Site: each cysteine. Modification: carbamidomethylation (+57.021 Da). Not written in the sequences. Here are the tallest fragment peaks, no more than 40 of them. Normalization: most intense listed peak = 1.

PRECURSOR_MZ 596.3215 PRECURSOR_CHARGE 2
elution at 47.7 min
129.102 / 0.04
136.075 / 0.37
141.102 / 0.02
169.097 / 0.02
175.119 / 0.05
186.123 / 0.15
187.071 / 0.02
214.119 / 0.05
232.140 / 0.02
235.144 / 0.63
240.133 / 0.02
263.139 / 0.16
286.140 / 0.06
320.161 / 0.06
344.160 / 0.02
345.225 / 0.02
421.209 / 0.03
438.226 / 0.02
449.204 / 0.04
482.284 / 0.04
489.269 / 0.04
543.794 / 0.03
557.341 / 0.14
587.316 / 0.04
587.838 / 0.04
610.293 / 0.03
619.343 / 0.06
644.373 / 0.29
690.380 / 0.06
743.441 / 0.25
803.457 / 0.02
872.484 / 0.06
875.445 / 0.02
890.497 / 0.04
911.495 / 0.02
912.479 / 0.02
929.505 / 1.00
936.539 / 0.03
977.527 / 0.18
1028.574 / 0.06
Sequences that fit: {"YVGEVSPTALR": "99%"}
Modified residues: none
Molecular formula: C53H86N14O17
Calculated mass: 1190.6295 Da
Mass error: -0.9 ppm
Bonds covered: 7 of 10
From protein: Solute carrier family 2, facilitated glucose transporter member 1 (SLC2A1, P11166)
Residues whose order the peaks leave open: P7-L10
Ion assignments:
175.12 y(1)+
557.34 y(5)+
644.37 y(6)+
743.44 y(7)+
872.48 y(8)+
929.51 y(9)+
1028.57 y(10)+
263.14 b(2)+
320.16 b(3)+
449.20 b(4)+
911.50 y(9)-H2O+
912.48 y(9)-NH3+
235.14 a(2)+
421.21 a(4)+
587.32 precursor-H2O++
187.07 internal GE
286.14 internal VGE
136.08 Imm-Y

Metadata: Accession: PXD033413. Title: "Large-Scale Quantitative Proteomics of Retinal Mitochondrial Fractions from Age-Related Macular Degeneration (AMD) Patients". organism=Homo sapiens. enzyme=trypsin. Instrument | Orbitrap Fusion Lumos.